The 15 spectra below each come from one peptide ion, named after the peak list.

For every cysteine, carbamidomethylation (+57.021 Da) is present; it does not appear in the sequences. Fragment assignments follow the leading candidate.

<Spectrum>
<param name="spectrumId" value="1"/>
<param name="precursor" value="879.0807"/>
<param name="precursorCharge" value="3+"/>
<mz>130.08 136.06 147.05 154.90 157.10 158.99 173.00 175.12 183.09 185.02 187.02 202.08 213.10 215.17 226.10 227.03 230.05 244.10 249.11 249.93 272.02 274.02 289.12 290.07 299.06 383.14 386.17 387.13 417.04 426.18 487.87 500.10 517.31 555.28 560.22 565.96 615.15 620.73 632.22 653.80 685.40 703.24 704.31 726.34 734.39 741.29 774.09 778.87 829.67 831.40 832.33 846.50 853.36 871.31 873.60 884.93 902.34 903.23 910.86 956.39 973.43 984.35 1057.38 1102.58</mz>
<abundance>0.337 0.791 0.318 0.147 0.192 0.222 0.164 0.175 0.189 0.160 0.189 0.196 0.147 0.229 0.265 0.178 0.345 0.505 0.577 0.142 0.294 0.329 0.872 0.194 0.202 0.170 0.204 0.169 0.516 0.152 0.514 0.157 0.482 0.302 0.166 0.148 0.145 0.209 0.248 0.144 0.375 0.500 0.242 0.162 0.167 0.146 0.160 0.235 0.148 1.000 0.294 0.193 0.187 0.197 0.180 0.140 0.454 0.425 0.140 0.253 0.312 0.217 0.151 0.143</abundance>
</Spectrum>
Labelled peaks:
* 136.06 = immonium Y
* 157.10 = y1-H2O
* 175.12 = y1
* 249.11 = a2
* 289.12 = y2
* 386.17 = y3-H2O
* 517.31 = y4
* 632.22 = y5
* 703.24 = y6
* 704.31 = y6 isotope
* 734.39 = b7
* 831.40 = y8
* 832.33 = y8 isotope
* 902.34 = y9
* 956.39 = y10-NH3
* 973.43 = y10
* 1102.58 = y11
Peptide call: YIPGATMGTSPALTGDEAAGAADLDNR
Conf.: very likely
Alternatives: none
Protein match: Insulin receptor substrate 1 (Irs1, P35570)
Species: Rattus norvegicus

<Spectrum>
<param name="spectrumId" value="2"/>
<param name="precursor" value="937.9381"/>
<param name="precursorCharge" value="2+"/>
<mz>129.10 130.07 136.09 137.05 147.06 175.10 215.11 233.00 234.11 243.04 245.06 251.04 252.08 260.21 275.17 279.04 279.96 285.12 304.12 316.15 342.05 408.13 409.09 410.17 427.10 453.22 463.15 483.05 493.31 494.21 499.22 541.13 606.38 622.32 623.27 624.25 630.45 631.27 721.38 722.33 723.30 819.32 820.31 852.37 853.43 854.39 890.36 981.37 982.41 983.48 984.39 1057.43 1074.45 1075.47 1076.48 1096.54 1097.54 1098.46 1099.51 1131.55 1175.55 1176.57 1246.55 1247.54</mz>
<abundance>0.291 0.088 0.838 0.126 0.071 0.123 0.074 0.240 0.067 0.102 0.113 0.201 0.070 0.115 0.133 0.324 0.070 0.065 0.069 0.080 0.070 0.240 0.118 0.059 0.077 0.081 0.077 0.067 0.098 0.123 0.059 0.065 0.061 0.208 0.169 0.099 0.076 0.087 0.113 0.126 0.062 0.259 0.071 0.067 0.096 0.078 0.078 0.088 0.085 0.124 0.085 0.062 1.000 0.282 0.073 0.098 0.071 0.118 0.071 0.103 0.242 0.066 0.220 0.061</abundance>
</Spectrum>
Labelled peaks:
* 175.10 = y1
* 215.11 = a2
* 243.04 = b2
* 245.06 = y2-NH3
* 463.15 = y5
* 541.13 = b6-NH3
* 623.27 = y6
* 722.33 = y7
* 723.30 = y7 isotope
* 819.32 = y8
* 820.31 = y8 isotope
* 890.36 = y9
* 1057.43 = y11-NH3
* 1074.45 = y11
* 1075.47 = y11 isotope
* 1175.55 = y12
* 1176.57 = y12 isotope
* 1246.55 = y13
* 1247.54 = y13 isotope
Peptide call: IEGSNGAATPSAPVCGSGSR
Conf.: near certain
Alternatives: none
Protein match: SRC kinase signaling inhibitor 1 (Srcin1, Q9QXY2)
Species: Rattus norvegicus

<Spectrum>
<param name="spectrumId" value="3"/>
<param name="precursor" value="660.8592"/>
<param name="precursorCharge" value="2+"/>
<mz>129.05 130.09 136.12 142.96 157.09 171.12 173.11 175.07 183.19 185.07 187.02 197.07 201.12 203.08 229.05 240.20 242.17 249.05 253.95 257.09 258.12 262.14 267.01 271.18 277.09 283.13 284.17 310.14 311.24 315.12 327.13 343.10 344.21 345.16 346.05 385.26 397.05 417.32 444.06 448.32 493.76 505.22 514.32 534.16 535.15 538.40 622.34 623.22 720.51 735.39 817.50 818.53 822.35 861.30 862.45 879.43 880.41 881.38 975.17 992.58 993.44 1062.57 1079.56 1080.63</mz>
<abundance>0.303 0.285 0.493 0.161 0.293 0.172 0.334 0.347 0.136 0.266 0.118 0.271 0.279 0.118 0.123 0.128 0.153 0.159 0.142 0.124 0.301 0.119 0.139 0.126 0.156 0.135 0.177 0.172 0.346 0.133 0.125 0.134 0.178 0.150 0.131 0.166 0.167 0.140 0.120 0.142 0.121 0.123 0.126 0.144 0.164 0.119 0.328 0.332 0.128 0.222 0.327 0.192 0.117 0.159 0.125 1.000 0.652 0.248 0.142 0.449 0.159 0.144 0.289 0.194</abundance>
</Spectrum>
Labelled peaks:
* 129.05 = b2
* 157.09 = y1-H2O
* 175.07 = y1
* 242.17 = b3
* 311.24 = b4-H2O
* 344.21 = y3-NH3
* 448.32 = y4
* 535.15 = y5
* 622.34 = y6
* 735.39 = y7
* 822.35 = y8
* 879.43 = y9
* 880.41 = y9 isotope
* 992.58 = y10
* 993.44 = y10 isotope
* 1062.57 = y11-NH3
* 1079.56 = y11
* 1080.63 = y11 isotope
Peptide call: AGLSLGSISSSSVR
Conf.: near certain
Alternatives: none
Protein match: Sorbin and SH3 domain containing 1 (Sorbs1, A0ABK0LDC1)
Species: Rattus norvegicus

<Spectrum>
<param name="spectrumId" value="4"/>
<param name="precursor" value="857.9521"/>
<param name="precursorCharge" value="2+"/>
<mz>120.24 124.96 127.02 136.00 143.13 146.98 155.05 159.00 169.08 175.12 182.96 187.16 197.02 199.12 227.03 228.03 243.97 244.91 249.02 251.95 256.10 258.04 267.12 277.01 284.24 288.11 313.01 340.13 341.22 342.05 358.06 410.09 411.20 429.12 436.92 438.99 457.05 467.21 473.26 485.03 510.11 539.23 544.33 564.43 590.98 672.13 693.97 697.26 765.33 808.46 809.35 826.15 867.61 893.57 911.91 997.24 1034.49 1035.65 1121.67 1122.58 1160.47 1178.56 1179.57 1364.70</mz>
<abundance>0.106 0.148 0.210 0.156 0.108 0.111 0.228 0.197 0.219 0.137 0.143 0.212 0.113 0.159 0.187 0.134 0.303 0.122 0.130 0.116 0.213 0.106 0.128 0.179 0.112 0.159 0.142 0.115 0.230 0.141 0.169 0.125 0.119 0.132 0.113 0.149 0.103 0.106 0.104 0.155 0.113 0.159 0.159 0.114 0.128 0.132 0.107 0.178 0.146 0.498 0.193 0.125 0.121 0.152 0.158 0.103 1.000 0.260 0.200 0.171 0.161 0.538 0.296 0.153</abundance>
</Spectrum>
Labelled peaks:
* 120.24 = immonium F
* 136.00 = immonium Y
* 159.00 = immonium W
* 169.08 = a2
* 175.12 = y1
* 197.02 = b2
* 564.43 = y4
* 808.46 = y6
* 809.35 = y6 isotope
* 1034.49 = y8
* 1035.65 = y8 isotope
* 1121.67 = y9
* 1122.58 = y9 isotope
* 1178.56 = y10
* 1179.57 = y10 isotope
* 1364.70 = y11
Peptide call: VPGPWGSPEPFLLYR
Conf.: near certain
Alternatives: none
Protein match: Rho GTPase-activating protein 33 (Arhgap33, D4A9G6)
Species: Rattus norvegicus

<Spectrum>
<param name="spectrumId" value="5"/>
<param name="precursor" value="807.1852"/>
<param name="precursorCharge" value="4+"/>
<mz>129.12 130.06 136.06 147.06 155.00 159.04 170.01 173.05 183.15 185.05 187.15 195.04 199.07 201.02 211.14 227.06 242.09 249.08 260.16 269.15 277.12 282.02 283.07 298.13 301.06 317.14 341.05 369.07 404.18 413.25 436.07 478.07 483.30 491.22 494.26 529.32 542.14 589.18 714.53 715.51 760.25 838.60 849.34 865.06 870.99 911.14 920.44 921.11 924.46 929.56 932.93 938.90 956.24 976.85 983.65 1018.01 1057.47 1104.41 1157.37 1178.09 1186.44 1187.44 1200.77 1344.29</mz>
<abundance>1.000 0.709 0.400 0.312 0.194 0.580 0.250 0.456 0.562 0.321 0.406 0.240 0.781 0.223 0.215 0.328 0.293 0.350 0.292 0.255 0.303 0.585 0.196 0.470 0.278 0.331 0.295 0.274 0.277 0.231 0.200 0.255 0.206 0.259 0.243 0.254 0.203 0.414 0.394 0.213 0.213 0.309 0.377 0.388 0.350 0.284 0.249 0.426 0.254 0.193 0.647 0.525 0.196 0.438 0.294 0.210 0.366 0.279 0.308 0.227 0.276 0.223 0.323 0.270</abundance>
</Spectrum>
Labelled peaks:
* 129.12 = y1-H2O
* 147.06 = y1
* 159.04 = a2
* 187.15 = b2
* 242.09 = y2-H2O
* 260.16 = y2
* 282.02 = b3-H2O or y6++
* 317.14 = y3
* 404.18 = y4
* 413.25 = b4
* 491.22 = y5
* 529.32 = y11++
* 714.53 = y14++
* 838.60 = y24+++
* 849.34 = y9
* 920.44 = y10
* 1057.47 = y11
* 1157.37 = y22++
* 1186.44 = y12
* 1187.44 = y12 isotope
* 1200.77 = y23++
Peptide call: VSLLQGDLSEKEASLLDLKEHASSLASSGLK
Conf.: near certain
Alternatives: none
Protein match: ELKS/Rab6-interacting/CAST family member 1 (Erc1, Q811U3)
Species: Rattus norvegicus

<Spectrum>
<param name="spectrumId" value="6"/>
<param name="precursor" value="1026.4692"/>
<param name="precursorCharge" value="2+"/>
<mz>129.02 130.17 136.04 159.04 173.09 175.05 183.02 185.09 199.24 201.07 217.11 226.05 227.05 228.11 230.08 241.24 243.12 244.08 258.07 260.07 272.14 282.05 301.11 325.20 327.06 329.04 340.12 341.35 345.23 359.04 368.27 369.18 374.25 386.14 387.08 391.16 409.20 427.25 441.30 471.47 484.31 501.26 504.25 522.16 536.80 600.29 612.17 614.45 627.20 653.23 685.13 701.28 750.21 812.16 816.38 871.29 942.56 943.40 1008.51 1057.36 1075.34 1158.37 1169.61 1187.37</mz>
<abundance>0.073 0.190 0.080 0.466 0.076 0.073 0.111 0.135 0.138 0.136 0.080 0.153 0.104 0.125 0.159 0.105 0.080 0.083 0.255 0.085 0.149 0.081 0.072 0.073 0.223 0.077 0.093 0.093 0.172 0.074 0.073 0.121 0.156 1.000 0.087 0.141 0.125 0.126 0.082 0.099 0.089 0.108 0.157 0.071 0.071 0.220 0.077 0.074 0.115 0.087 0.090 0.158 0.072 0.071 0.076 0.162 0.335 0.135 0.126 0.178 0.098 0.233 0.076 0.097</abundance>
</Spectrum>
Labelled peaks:
* 136.04 = immonium Y
* 175.05 = y1
* 230.08 = a2
* 258.07 = b2
* 327.06 = b3-H2O
* 329.04 = y3
* 345.23 = b3
* 368.27 = y4-H2O
* 369.18 = y4-NH3
* 386.14 = y4
* 387.08 = y4 isotope
* 501.26 = y5 or a5
* 612.17 = y6-H2O
* 701.28 = y7
* 871.29 = y9
* 942.56 = y10
* 943.40 = y10 isotope
* 1057.36 = y11
* 1158.37 = y12
Peptide call: WASLADSYTDAGLAEDGPGR
Conf.: near certain
Alternatives: none
Protein match: Centrosomal protein 170B (Cep170b, D4A1G8)
Species: Rattus norvegicus

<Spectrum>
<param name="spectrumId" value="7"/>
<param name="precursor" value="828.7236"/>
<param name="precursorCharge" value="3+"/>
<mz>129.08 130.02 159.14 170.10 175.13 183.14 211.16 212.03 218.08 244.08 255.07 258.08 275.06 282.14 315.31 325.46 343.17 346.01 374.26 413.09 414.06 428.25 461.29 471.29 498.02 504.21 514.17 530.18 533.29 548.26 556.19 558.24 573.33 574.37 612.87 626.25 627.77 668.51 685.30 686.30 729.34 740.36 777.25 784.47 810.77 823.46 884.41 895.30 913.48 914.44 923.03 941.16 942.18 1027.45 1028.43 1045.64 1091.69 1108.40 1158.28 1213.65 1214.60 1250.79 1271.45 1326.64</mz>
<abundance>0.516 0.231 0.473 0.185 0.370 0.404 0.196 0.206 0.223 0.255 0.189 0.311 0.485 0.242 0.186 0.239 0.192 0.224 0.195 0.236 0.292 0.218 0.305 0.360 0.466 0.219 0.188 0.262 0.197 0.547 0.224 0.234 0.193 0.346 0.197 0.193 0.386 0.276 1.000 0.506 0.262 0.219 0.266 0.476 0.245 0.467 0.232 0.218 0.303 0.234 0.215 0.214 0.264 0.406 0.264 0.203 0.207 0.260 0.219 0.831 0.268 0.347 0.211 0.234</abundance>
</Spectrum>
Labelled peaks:
* 159.14 = immonium W
* 175.13 = y1
* 183.14 = a2
* 211.16 = b2
* 343.17 = a3 or y7++
* 374.26 = y4
* 428.25 = b4
* 461.29 = y5
* 530.18 = y6-H2O
* 548.26 = y6
* 685.30 = y7
* 686.30 = y7 isotope
* 729.34 = b14++
* 740.36 = b8
* 784.47 = y8
* 913.48 = y9
* 942.18 = y18-H2O++
* 1027.45 = y10
* 1028.43 = y10 isotope
* 1213.65 = y11
* 1214.60 = y11 isotope
* 1326.64 = y12
Peptide call: LPCGGVGVDSDTIWNEVHSSGAAR
Conf.: near certain
Alternatives: none
Protein match: Histone deacetylase 4 (Hdac4, Q99P99)
Species: Rattus norvegicus

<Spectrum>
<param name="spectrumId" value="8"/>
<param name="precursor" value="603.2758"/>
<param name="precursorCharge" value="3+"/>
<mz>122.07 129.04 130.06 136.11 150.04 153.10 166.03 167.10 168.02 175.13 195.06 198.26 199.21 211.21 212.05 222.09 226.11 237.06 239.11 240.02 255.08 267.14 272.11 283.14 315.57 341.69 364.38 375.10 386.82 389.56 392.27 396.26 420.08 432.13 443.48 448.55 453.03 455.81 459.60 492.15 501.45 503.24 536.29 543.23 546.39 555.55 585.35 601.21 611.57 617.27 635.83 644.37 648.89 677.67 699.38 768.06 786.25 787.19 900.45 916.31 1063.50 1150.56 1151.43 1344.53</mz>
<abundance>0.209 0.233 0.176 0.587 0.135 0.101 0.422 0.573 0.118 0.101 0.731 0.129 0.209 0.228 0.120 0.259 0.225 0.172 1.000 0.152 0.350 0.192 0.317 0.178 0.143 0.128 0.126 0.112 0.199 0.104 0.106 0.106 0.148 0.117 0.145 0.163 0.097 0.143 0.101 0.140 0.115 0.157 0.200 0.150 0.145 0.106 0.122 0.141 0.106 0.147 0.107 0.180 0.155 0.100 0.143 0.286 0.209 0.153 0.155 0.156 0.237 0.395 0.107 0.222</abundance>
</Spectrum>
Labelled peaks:
* 136.11 = immonium Y
* 175.13 = y1
* 211.21 = a2
* 239.11 = b2
* 272.11 = y2
* 536.29 = y4
* 546.39 = b10-H2O++
* 555.55 = b10++
* 644.37 = y10++
* 699.38 = y5
* 786.25 = y6
* 900.45 = y7
* 1063.50 = y8
* 1150.56 = y9
* 1151.43 = y9 isotope
* 1344.53 = y11
Peptide call: THPQGHSYNSYTYPR
Conf.: near certain
Alternatives: none
Protein match: Serine/threonine-protein kinase PAK 5 (Pak5, D4A280)
Species: Rattus norvegicus

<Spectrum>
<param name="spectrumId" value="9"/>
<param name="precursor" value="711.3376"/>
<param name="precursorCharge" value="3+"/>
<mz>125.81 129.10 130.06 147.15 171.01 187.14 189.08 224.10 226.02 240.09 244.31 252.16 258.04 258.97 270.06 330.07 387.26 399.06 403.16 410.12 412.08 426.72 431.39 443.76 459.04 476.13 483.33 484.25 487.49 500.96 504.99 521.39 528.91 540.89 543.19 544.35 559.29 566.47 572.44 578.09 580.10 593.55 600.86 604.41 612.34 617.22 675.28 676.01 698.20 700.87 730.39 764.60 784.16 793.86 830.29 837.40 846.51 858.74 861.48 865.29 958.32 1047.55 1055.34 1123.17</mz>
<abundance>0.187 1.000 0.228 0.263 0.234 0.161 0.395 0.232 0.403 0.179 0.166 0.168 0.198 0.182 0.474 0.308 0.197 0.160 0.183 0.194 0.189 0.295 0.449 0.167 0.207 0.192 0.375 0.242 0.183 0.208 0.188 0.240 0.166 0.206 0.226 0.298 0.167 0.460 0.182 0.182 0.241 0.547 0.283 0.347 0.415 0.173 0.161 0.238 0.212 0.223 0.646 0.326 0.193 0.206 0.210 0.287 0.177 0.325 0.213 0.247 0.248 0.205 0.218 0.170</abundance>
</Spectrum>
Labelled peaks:
* 129.10 = y1-H2O
* 147.15 = y1
* 189.08 = a2
* 270.06 = b3-H2O
* 387.26 = y3-H2O
* 399.06 = b4-H2O
* 412.08 = y12+++
* 431.39 = y8++
* 443.76 = b13+++
* 476.13 = y4
* 543.19 = b10++
* 604.41 = y5
* 617.22 = y12++
* 675.28 = y6
* 764.60 = b15++
* 793.86 = y15++
* 858.74 = y16++
* 861.48 = y8
* 958.32 = y18++ or y9-H2O
* 1047.55 = y10
Peptide call: ESAEEKPKDAADGEAKAEEK
Conf.: near certain
Alternatives: none
Protein match: Brain acid soluble protein 1 (Basp1, Q05175)
Species: Rattus norvegicus

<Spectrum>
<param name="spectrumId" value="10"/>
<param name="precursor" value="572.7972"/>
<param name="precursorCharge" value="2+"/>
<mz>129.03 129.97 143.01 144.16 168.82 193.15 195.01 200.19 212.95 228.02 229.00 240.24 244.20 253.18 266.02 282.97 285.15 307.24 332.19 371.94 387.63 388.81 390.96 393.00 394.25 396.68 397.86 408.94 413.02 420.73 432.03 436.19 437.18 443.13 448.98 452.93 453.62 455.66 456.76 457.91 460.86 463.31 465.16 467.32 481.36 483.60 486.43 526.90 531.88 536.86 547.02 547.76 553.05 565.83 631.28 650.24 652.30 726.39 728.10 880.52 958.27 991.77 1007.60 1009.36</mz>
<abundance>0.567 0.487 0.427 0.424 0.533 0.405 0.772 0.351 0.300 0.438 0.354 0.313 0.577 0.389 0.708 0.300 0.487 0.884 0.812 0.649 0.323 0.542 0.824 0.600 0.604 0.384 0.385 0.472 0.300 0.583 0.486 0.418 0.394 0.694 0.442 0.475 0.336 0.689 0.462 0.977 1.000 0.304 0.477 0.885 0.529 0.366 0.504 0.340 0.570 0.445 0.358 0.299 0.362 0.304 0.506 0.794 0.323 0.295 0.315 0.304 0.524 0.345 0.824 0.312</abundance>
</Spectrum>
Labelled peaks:
* 195.01 = b2
* 266.02 = b3
* 396.68 = y8++
* 553.05 = y5
* 650.24 = y6
* 1007.60 = y11
Peptide call: HGASAAPSPPPR
Conf.: near certain
Alternatives: none
Protein match: TBC1 domain family, member 10b (Predicted) (Tbc1d10b, A6I9M3)
Species: Rattus norvegicus

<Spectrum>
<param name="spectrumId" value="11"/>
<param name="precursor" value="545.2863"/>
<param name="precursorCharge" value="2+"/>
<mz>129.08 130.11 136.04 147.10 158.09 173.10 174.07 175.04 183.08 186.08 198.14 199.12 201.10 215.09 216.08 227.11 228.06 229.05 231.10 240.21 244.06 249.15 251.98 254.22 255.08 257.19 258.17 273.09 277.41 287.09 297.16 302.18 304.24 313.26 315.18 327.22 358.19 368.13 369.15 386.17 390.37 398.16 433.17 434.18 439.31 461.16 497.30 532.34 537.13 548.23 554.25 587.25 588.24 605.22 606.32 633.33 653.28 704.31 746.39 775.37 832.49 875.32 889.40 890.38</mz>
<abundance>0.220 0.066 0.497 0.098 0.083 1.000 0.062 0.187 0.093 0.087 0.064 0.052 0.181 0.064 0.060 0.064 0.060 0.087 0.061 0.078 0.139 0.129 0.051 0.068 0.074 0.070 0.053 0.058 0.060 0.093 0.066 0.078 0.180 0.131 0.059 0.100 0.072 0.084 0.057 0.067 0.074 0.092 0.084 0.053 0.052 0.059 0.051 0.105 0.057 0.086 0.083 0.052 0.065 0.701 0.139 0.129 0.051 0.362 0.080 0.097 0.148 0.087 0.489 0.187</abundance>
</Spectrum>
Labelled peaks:
* 158.09 = y1-NH3
* 173.10 = a2
* 175.04 = y1
* 183.08 = b2-H2O
* 201.10 = b2
* 215.09 = y2-NH3
* 240.21 = b3-H2O
* 287.09 = a4
* 297.16 = b4-H2O
* 302.18 = y3-NH3
* 315.18 = b4
* 358.19 = a5
* 368.13 = b5-H2O
* 386.17 = b5
* 461.16 = y5
* 548.23 = y6
* 587.25 = y7-H2O
* 588.24 = y7-NH3
* 605.22 = y7
* 606.32 = y7 isotope
* 704.31 = y8
* 775.37 = y9
* 832.49 = y10
* 889.40 = y11
* 890.38 = y11 isotope
Peptide call: SLGGAVGSAASGR
Conf.: near certain
Alternatives: none

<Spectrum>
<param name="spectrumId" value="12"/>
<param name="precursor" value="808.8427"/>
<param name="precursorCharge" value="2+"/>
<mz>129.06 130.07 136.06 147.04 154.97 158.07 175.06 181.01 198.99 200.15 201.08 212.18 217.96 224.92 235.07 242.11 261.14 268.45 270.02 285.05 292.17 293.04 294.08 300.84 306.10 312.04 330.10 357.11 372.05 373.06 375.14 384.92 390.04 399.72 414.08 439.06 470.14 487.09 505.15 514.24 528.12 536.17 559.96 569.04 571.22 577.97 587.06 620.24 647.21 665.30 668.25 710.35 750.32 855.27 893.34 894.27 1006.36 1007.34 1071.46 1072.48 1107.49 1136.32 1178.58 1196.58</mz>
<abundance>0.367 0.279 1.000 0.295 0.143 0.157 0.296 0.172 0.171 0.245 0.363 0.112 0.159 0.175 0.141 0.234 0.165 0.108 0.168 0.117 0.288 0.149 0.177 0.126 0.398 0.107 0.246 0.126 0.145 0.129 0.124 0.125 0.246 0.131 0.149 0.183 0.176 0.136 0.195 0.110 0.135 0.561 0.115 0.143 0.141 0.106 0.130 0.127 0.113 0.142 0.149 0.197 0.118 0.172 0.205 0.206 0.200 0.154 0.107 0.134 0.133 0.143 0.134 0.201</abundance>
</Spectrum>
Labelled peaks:
* 129.06 = y1-H2O
* 136.06 = immonium Y
* 147.04 = y1
* 306.10 = a2
* 439.06 = y3
* 536.17 = y4
* 647.21 = y5-H2O
* 665.30 = y5
* 893.34 = y7
* 1196.58 = y10
Peptide call: M[Oxidation]WSESSLDEPYEK
Conf.: very likely
Alternatives: MW[Oxidation]SESSLDEPYEK (long shot)

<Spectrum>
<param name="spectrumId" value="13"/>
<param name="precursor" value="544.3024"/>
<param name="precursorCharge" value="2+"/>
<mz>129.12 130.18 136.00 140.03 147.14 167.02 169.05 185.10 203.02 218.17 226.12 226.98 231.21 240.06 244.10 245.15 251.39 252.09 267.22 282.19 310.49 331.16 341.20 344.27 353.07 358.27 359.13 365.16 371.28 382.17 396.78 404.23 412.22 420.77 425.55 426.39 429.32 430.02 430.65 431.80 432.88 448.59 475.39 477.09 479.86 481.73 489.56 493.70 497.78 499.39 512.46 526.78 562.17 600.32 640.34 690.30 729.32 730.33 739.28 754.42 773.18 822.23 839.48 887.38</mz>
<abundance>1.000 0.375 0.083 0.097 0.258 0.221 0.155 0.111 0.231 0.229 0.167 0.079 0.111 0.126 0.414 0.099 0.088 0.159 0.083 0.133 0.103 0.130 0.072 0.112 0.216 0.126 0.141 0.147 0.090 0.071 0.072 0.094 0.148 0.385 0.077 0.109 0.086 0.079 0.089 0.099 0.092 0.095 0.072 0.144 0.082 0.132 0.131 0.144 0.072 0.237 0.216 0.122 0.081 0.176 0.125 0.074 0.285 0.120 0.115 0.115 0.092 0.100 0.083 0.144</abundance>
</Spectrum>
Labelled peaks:
* 129.12 = y1-H2O
* 147.14 = y1
* 203.02 = a2
* 218.17 = y2
* 231.21 = b2
* 331.16 = a3 or y3
* 341.20 = b3-H2O
* 359.13 = b3
* 365.16 = y7++
* 429.32 = y8++
* 499.39 = y5
* 600.32 = y6
* 729.32 = y7
* 730.33 = y7 isotope
* 739.28 = b7-H2O
* 839.48 = y8-H2O
Peptide call: TEKETPALAK
Conf.: near certain
Alternatives: none

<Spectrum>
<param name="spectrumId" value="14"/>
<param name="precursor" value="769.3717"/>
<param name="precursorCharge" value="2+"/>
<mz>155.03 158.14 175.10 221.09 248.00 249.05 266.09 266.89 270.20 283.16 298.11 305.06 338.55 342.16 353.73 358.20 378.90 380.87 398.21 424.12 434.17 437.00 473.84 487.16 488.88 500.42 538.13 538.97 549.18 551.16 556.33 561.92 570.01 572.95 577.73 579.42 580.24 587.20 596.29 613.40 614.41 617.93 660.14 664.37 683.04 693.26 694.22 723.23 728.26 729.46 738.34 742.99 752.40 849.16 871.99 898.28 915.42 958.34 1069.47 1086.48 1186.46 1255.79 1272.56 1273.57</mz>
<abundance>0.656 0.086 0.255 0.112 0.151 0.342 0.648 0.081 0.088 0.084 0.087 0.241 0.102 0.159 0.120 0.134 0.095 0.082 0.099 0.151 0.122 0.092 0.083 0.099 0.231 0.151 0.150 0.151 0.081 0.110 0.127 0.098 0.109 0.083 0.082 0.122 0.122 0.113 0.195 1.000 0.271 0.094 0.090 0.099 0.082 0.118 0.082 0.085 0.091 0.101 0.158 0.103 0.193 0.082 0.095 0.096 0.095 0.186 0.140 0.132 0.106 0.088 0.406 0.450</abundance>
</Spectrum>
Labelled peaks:
* 175.10 = y1
* 248.00 = b2-H2O
* 249.05 = b2-NH3
* 266.09 = b2
* 424.12 = a4
* 434.17 = b4-H2O
* 556.33 = y6
* 580.24 = b5
* 596.29 = y7-NH3
* 613.40 = y7
* 614.41 = y7 isotope
* 664.37 = b6-NH3
* 728.26 = y8
* 958.34 = y10
* 1069.47 = y11-NH3
* 1086.48 = y11
* 1272.56 = y13
Peptide call: HQSVQTEDGPGGVAR
Conf.: near certain
Alternatives: none

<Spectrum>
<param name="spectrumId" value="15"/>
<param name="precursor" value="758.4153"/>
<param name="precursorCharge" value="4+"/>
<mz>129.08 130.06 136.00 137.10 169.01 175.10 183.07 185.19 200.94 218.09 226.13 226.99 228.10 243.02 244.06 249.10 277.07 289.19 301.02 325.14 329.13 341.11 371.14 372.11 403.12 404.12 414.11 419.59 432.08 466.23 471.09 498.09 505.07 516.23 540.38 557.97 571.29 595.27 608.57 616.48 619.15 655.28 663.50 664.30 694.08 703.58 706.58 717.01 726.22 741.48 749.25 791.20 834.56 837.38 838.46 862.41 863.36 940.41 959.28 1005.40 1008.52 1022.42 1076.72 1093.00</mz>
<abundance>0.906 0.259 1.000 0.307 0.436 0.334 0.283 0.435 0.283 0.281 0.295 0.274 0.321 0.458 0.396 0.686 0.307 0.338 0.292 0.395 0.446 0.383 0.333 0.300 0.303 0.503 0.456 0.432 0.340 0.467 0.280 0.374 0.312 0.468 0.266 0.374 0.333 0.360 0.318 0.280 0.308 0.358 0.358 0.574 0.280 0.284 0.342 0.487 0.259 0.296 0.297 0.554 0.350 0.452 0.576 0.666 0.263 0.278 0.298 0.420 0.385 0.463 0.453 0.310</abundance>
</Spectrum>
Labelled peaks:
* 129.08 = a1 or y1-H2O
* 226.13 = y2-H2O
* 329.13 = b3
* 466.23 = b4
* 706.58 = b12++
* 741.48 = y7
* 749.25 = b6
* 838.46 = y8
* 862.41 = b7
* 863.36 = b7 isotope
* 1022.42 = y10
Peptide call: RGDHPWIPKPVQIPATSQPSPPVLGMPK
Conf.: very likely
Alternatives: none
Protein match: Microtubule-associated protein 6 (Map6, Q63560)
Species: Rattus norvegicus

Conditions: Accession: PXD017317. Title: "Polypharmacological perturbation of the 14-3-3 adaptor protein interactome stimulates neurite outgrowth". Sample from Rattus norvegicus. Protein cleavage by trypsin. Run on Orbitrap Fusion. MS2 resolution: low (0.5 m/z tolerance).